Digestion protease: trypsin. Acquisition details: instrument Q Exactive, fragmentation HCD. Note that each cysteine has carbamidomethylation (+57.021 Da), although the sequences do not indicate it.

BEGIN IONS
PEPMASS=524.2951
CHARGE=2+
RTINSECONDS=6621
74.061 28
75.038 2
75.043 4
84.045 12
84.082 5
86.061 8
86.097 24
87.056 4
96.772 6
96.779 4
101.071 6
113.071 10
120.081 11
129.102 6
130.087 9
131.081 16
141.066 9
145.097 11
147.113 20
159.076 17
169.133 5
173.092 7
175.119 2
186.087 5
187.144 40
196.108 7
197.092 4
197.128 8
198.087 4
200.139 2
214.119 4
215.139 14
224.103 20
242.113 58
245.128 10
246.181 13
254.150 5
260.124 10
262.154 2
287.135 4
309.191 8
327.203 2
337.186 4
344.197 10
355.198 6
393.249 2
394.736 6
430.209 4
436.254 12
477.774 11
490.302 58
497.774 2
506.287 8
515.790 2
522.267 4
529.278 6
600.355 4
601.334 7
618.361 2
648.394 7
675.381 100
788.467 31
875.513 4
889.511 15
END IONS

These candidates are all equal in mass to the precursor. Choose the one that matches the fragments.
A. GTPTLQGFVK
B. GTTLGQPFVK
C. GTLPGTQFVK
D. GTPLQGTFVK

B
A count of matched b and y ions gives 5 for A, 11 for B, 5 for C and 5 for D.

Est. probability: 0.99
Assigned peaks:
| m/z | ion |
|---|---|
| 74.06 | Imm-T |
| 84.05 | Imm-Q-NH3 |
| 84.08 | Imm-K-NH3 |
| 86.10 | Imm-L/I |
| 101.07 | Imm-Q |
| 120.08 | Imm-F |
| 129.10 | y1-H2O |
| 130.09 | y1-NH3 |
| 131.08 | a2 |
| 141.07 | b2-H2O |
| 147.11 | y1 |
| 159.08 | b2 |
| 186.09 | internal GQ |
| 187.14 | internal TL-CO |
| 197.13 | internal TL-H2O |
| 215.14 | internal TL |
| 242.11 | b3-H2O |
| 245.13 | internal PF |
| 246.18 | y2 |
| 260.12 | b3 |
| 344.20 | internal PFV |
| 355.20 | b4-H2O |
| 393.25 | y3 |
| 394.74 | y7^2 |
| 430.21 | internal GQPF |
| 436.25 | y8-H2O^2 |
| 490.30 | y4 |
| 601.33 | y5-NH3 |
| 618.36 | y5 |
| 675.38 | y6 |
| 788.47 | y7 |
| 889.51 | y8 |